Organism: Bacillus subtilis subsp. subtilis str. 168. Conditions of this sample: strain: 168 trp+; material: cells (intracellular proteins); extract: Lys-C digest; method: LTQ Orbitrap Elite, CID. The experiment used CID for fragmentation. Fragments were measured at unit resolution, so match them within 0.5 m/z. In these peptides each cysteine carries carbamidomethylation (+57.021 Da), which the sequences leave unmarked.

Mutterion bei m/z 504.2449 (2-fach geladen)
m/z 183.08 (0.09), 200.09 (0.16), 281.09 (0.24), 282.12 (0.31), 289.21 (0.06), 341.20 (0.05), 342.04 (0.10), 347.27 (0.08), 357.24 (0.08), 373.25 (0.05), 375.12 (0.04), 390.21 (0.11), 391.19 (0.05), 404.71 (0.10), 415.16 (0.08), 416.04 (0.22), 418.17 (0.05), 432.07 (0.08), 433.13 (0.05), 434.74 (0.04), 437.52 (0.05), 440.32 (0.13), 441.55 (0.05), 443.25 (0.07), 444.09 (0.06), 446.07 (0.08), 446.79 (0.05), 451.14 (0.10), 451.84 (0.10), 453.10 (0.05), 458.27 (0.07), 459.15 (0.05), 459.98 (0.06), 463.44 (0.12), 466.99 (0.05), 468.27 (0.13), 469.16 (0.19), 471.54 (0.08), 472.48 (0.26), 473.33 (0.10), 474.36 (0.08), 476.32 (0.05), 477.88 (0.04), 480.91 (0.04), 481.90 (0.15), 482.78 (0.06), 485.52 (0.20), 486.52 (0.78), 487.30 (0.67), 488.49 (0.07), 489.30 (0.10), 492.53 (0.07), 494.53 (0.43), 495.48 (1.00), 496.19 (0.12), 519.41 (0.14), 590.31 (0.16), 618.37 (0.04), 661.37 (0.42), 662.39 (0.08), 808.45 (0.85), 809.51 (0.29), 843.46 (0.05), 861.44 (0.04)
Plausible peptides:
1) AQM(+15.99)AAETAAK	secure
Modified residues: oxidation on M3
Molecular formula: C40H70N12O16S
Theoretical neutral mass: 1006.4753 Da
Precursor error: -0.1 ppm
Backbone bonds with an ion: 7 of 9
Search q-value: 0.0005
From protein: Small ribosomal subunit protein uS11 (rpsK, P04969)
Organism: Bacillus subtilis
Ions assigned: 183.08 = b2-NH3 | 200.09 = b2 | 289.21 = y3 | 347.27 = b3 | 373.25 = y4-NH3 | 390.21 = y4 | 404.71 = y8 2+ | 418.17 = b4 | 489.30 = b5 | 495.48 = prec-H2O 2+ | 519.41 = y5 | 590.31 = y6 | 618.37 = b6 | 661.37 = y7 | 662.39 = y7 13C | 808.45 = y8 | 809.51 = y8 13C | 843.46 = b9-H2O | 861.44 = b9